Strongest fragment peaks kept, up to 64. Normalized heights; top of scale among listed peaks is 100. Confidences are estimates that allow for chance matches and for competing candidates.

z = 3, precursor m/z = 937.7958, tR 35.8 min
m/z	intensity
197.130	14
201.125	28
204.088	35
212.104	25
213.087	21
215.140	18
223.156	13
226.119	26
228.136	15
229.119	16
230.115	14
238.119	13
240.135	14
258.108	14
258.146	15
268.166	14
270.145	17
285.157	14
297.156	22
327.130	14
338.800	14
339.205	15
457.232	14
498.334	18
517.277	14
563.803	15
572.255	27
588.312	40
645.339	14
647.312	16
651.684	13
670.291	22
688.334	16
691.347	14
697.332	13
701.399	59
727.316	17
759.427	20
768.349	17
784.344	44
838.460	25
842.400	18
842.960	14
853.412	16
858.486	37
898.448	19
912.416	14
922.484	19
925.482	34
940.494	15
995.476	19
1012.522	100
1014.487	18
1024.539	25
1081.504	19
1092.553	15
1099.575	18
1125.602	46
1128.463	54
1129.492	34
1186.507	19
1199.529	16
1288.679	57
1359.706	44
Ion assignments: internal-LS = 201.125, internal-GPG = 212.104, internal-DP = 213.087, b3^2 = 229.119, internal-QT = 230.115, internal-PGL = 268.166, internal-ANV = 285.157, internal-DGPG = 327.130, internal-PGLA = 339.205, b3 = 457.232, y4 = 517.277, b4 = 572.255, y5 = 588.312, b12^2 = 670.291, y6 = 701.399, b6 = 784.344, y7 = 838.460, y8 = 925.482, y9-NH3 = 995.476, y9 = 1012.522, y10 = 1125.602, b9 = 1128.463, y11 = 1288.679, y12 = 1359.706
Interpretation: NWRDPDQTDGPGLAYLSSHIANVER (prob. 0.99)
Mods: none
Elemental formula: C121H183N37O41
Calculated monoisotopic mass: 2810.3372 Da
Explained intensity: 51%
Bond coverage: 14 of 24
Protein match: Gelsolin (GSN, H0VC89)
Position in protein: 388-412
Order not fixed by the main ion series: N1-R3, P5-D6, Q7-D9, G10-G12, N22-R25

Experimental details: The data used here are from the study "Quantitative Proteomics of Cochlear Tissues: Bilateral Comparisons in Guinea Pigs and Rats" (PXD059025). Species listed for the study: Rattus norvegicus and Cavia porcellus. Sample conditions: run type: fraction series; material: cochlea (whole tissue); health: healthy; extract: SDS-PAGE in-gel trypsin digest; fraction: gel slice 3. For digestion, trypsin was used. Peptides were fragmented with HCD and the spectra were recorded on Q Exactive.